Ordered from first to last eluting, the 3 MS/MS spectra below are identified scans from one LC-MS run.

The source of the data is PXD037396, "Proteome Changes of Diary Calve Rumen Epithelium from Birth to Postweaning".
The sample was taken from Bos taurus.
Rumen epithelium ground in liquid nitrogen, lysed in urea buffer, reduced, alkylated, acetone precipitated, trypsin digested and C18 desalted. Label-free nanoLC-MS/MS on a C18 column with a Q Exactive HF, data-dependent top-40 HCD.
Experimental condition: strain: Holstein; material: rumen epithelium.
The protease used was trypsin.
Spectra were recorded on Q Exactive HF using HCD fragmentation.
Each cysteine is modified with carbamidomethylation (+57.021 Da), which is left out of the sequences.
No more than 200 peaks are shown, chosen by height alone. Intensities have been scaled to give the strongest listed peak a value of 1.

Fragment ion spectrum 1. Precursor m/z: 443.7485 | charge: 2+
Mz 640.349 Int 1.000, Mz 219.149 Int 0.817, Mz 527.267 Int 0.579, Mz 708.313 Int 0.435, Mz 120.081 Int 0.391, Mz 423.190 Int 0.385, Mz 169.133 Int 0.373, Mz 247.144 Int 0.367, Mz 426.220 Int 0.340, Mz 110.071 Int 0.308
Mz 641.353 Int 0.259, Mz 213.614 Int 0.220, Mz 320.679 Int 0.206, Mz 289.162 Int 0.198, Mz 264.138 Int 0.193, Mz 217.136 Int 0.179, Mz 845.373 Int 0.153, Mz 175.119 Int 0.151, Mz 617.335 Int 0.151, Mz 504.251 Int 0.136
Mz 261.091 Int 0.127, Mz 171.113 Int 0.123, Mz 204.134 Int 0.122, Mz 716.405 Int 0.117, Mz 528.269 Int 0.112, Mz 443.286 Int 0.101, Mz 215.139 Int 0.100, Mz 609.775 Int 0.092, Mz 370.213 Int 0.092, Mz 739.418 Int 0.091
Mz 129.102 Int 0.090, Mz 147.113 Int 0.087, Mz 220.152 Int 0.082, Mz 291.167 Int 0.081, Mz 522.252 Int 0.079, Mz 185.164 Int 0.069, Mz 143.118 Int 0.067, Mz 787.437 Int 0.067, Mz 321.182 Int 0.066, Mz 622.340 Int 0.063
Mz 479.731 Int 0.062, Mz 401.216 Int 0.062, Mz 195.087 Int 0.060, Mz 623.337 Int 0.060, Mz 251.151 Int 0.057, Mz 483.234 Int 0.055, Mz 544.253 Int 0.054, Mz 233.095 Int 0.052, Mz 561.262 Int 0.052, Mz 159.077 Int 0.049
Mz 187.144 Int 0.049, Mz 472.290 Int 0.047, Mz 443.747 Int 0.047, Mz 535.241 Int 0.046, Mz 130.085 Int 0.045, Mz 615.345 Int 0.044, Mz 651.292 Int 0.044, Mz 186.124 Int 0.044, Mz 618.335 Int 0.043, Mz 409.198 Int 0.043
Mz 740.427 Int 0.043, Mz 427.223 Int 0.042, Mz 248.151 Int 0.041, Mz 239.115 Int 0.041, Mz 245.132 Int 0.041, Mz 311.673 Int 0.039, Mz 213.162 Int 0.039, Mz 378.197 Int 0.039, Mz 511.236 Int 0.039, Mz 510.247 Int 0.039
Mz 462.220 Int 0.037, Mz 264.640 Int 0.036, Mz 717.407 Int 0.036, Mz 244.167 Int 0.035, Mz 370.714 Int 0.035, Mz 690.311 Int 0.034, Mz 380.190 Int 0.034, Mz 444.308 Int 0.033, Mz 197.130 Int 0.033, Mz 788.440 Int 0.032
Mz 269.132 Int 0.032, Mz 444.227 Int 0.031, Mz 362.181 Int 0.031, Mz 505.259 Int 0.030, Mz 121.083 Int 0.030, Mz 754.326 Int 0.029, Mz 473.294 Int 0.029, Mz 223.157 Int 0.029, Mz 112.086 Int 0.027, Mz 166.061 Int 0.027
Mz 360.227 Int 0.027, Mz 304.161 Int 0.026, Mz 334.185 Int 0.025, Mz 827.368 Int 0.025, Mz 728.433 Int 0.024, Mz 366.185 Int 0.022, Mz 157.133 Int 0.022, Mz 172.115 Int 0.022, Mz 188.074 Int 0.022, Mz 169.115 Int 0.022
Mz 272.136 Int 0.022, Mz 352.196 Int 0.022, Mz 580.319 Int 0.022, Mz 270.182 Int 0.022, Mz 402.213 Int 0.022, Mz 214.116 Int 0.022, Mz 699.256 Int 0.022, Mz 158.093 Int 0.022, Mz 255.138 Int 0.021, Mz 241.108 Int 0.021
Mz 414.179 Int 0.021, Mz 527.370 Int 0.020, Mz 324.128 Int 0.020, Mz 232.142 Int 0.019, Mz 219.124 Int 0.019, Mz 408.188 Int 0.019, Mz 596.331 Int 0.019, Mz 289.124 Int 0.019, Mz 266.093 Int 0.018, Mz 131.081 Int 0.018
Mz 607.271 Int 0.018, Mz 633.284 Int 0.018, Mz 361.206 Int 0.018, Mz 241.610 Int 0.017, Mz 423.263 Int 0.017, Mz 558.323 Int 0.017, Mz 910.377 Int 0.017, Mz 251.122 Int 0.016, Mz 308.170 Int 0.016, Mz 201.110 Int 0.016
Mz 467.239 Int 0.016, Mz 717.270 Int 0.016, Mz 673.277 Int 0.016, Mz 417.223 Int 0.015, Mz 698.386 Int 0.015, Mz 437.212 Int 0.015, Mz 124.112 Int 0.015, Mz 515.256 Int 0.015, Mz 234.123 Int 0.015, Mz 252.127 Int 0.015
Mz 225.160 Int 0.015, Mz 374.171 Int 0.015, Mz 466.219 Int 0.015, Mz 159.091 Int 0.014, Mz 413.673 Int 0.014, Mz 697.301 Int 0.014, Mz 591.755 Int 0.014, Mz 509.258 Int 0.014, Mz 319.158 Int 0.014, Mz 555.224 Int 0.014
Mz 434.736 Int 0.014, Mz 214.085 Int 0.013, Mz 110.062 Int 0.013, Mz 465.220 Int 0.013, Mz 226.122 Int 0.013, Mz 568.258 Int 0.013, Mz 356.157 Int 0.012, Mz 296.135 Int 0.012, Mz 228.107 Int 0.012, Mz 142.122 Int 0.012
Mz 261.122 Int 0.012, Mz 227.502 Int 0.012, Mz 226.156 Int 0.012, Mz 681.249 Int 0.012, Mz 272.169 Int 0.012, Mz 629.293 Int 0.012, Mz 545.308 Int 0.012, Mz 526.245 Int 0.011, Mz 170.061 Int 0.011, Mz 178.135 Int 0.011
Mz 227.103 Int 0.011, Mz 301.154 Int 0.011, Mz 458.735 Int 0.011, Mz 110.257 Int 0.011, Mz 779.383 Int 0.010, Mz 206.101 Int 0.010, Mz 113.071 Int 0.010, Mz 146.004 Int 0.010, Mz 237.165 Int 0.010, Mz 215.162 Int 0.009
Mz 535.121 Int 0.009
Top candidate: FVLTHGGR
Assignment confidence: 0.99
Precursor error: +0.4 ppm
Peak labels:
mz,ion
175.12,y1
232.14,y2
289.16,y3
426.22,y4
213.61,y4++
527.27,y5
264.14,y5++
640.35,y6
320.68,y6++
739.42,y7
370.21,y7++
247.14,b2
360.23,b3
158.09,y1-NH3
272.14,y3-NH3
409.20,y4-NH3
509.26,y5-H2O
510.25,y5-NH3
622.34,y6-H2O
311.67,y6-H2O++
361.21,y7-H2O++
580.32,b5-H2O
219.15,a2
434.74,p-H2O++
443.75,p++
187.14,internal LT-CO
195.09,internal HG
197.13,internal LT-H2O
215.14,internal LT
239.12,internal TH
296.14,internal THG
334.19,internal LTH-H2O
352.20,internal LTH
110.07,Imm-H
112.09,Imm-R-NH3
120.08,Imm-F
121.08,Imm-F M+1
214.12,y4++ M+1
220.15,a2 M+1
264.64,y5++ M+1
321.18,y6++ M+1
370.71,y7++ M+1
427.22,y4 M+1
528.27,y5 M+1
641.35,y6 M+1
740.43,y7 M+1
Likely also present: VAVLSQNR [z=2] - b2 171.11, b3 270.18, y3 417.22, y4 504.25, y5 617.34, y6 716.41, y7 787.44

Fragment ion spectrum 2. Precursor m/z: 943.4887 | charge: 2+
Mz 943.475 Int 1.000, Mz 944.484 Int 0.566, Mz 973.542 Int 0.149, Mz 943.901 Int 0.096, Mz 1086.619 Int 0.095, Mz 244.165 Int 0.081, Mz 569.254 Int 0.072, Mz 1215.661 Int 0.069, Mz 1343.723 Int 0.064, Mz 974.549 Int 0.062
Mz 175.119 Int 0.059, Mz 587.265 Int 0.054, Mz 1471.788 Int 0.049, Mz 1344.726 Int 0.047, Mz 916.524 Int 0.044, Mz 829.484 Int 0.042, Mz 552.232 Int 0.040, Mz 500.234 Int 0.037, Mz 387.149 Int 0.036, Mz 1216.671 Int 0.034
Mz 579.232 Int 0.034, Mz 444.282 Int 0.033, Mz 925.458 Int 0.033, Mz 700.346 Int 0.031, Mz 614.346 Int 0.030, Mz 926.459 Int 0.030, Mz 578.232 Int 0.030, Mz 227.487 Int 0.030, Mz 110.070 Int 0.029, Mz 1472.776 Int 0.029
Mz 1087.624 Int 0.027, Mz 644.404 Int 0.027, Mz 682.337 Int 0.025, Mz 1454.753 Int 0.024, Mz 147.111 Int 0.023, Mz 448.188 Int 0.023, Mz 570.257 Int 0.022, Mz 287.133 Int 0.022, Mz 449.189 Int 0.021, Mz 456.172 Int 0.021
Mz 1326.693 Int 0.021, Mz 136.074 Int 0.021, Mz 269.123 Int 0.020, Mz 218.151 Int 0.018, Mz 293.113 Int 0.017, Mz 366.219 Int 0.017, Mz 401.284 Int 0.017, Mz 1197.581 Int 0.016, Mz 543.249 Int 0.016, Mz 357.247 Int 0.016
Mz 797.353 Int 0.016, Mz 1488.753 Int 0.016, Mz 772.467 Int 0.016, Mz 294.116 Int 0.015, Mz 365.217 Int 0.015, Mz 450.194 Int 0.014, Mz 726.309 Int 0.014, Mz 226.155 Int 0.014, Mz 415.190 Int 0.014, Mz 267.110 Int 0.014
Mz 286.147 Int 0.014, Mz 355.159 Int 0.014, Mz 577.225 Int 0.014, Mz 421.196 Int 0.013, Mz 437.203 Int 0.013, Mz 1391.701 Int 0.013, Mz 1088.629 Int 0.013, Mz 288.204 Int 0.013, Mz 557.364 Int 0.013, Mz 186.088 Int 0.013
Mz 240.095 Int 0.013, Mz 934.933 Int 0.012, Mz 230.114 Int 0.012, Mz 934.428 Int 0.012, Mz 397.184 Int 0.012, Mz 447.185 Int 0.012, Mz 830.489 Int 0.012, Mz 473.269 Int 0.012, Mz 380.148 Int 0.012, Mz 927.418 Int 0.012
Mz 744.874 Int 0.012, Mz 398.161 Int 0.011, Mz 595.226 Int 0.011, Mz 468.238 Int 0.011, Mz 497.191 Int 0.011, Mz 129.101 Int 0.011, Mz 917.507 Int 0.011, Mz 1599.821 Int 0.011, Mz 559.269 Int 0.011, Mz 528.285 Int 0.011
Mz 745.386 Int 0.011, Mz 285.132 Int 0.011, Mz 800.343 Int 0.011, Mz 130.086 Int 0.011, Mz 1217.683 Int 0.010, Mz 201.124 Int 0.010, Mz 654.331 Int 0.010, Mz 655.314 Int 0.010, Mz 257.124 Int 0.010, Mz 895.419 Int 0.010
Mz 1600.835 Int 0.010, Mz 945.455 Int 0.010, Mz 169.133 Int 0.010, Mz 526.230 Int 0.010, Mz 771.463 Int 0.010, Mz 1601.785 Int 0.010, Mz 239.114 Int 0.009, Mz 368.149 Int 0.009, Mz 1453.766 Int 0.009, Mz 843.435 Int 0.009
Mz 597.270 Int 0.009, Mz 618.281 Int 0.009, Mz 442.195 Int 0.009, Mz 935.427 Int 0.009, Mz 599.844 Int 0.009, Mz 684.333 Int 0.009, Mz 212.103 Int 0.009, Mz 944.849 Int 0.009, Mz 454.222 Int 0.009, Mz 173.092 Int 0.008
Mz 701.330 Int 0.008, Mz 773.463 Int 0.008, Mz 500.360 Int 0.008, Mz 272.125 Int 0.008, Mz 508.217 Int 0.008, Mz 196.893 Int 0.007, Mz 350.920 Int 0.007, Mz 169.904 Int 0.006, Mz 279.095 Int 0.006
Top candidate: GGATQQQELGSGQGSVLLR
Assignment confidence: 0.99
Precursor error: -1.3 ppm
Peak labels:
mz,ion
175.12,y1
288.20,y2
401.28,y3
500.36,y4
644.40,y6
772.47,y7
829.48,y8
916.52,y9
973.54,y10
1086.62,y11
1215.66,y12
1343.72,y13
1471.79,y14
1599.82,y15
186.09,b3
287.13,b4
415.19,b5
543.25,b6
800.34,b8
1326.69,y13-NH3
1453.77,y14-H2O
1454.75,y14-NH3
269.12,b4-H2O
397.18,b5-H2O
398.16,b5-NH3
526.23,b6-NH3
895.42,b9-H2O
212.10,internal GAT-H2O
230.11,internal GAT
773.46,y7 M+1
830.49,y8 M+1
974.55,y10 M+1
1087.62,y11 M+1
1088.63,y11 M+2
1216.67,y12 M+1
1217.68,y12 M+2
1344.73,y13 M+1
1600.84,y15 M+1

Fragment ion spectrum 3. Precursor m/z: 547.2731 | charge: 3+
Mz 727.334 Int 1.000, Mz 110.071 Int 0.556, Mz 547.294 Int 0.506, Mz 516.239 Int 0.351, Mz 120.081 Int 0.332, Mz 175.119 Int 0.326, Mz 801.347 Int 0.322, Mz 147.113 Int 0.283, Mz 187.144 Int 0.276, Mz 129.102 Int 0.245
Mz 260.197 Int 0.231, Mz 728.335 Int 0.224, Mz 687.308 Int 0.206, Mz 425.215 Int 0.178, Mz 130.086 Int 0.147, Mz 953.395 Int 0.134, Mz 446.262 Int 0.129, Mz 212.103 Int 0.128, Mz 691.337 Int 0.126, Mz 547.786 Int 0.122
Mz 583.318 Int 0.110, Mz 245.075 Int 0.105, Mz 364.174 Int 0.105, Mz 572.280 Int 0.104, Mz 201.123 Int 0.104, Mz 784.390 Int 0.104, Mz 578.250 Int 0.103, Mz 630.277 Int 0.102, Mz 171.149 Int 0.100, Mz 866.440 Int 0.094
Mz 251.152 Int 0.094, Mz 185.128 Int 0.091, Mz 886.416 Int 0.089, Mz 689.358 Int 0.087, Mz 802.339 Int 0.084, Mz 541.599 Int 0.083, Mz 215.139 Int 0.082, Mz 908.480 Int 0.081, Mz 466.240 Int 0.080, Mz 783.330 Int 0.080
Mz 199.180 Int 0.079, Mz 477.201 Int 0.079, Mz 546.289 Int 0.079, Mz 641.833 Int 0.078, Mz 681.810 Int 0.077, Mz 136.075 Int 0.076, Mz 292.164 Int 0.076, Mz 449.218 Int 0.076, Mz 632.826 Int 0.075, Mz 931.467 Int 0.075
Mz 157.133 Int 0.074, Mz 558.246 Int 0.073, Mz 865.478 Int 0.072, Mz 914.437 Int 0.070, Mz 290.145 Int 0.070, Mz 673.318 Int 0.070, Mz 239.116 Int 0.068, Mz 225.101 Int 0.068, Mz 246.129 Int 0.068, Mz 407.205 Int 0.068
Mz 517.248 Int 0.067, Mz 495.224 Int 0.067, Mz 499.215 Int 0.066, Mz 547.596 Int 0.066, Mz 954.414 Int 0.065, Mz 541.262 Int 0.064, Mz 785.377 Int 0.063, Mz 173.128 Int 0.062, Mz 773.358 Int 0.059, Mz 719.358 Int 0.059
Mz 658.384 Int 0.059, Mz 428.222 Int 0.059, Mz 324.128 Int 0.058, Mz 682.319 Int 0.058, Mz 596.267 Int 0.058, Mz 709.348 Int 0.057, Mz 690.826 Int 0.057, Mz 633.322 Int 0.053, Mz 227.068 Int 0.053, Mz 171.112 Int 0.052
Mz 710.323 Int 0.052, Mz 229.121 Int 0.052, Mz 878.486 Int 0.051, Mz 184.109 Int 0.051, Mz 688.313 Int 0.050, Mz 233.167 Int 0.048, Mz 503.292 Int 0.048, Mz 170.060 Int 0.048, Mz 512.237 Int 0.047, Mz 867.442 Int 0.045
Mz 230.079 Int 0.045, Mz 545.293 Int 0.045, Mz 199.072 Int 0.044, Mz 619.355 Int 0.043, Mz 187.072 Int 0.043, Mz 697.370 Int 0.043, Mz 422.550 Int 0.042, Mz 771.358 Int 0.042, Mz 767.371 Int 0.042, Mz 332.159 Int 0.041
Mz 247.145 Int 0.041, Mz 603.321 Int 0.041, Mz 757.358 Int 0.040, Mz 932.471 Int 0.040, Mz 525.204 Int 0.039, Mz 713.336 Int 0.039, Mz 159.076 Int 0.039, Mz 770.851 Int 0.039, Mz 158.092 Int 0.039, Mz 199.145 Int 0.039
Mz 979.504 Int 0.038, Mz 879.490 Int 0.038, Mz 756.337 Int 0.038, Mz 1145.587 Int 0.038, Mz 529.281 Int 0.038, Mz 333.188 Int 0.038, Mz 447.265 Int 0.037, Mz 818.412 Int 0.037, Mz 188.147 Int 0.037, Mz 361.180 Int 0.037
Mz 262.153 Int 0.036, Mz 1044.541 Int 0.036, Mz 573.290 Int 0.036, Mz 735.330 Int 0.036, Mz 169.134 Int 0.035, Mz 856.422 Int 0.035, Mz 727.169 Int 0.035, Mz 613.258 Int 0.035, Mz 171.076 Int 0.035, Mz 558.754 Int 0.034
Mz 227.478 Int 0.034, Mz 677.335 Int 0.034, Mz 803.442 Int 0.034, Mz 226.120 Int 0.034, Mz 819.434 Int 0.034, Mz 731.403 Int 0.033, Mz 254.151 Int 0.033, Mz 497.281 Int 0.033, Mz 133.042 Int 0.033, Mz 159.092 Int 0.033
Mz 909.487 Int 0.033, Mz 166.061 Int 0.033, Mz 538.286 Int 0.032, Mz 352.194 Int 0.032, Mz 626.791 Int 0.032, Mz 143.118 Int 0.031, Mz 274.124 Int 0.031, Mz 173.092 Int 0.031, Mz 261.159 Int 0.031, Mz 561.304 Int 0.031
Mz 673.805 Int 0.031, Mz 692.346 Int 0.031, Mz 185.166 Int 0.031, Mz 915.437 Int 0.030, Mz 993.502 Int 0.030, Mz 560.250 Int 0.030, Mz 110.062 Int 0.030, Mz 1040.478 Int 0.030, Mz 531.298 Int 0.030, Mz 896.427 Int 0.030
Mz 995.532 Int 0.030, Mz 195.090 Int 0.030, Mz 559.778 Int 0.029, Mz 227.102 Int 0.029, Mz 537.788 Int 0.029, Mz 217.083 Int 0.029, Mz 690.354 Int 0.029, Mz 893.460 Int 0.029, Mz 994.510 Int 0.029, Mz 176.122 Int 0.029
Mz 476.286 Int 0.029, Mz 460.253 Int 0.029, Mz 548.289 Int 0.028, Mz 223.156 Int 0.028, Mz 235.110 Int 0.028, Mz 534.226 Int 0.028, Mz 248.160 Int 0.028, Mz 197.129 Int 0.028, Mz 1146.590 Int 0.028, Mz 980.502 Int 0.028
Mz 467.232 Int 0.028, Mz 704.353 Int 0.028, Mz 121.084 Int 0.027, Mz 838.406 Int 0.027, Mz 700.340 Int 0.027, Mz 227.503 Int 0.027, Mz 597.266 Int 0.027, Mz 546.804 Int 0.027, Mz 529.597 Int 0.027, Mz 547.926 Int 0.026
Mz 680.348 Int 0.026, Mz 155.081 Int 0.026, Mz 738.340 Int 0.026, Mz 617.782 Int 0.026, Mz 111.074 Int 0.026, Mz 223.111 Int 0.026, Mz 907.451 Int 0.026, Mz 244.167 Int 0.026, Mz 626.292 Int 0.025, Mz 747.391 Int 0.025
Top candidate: EDLHTLFSNHGEIK
Assignment confidence: 0.99
Precursor error: -1.7 ppm
Peak labels:
mz,ion
147.11,y1
260.20,y2
446.26,y4
583.32,y5
292.16,y5++
697.37,y6
784.39,y7
931.47,y8
466.24,y8++
1044.54,y9
1145.59,y10
641.83,y11++
428.22,y11+++
245.08,b2
495.22,b4
596.27,b5
709.35,b6
856.42,b7
626.29,b11++
690.83,b12++
129.10,y1-H2O
130.09,y1-NH3
680.35,y6-NH3
767.37,y7-NH3
914.44,y8-NH3
632.83,y11-H2O++
689.36,y12-H2O++
227.07,b2-H2O
477.20,b4-H2O
578.25,b5-H2O
691.34,b6-H2O
838.41,b7-H2O
1040.48,b9-NH3
617.78,b11-NH3++
681.81,b12-H2O++
738.34,b13-H2O++
217.08,a2
541.26,p-H2O+++
541.60,p-NH3+++
324.13,internal HGE
110.07,Imm-H
120.08,Imm-F
111.07,Imm-H M+1
121.08,Imm-F M+1
447.27,y4 M+1
597.27,b5 M+1
626.79,b11++ M+1
633.32,y11-H2O++ M+1
692.35,b6-H2O M+1
915.44,y8-NH3 M+1
932.47,y8 M+1
1146.59,y10 M+1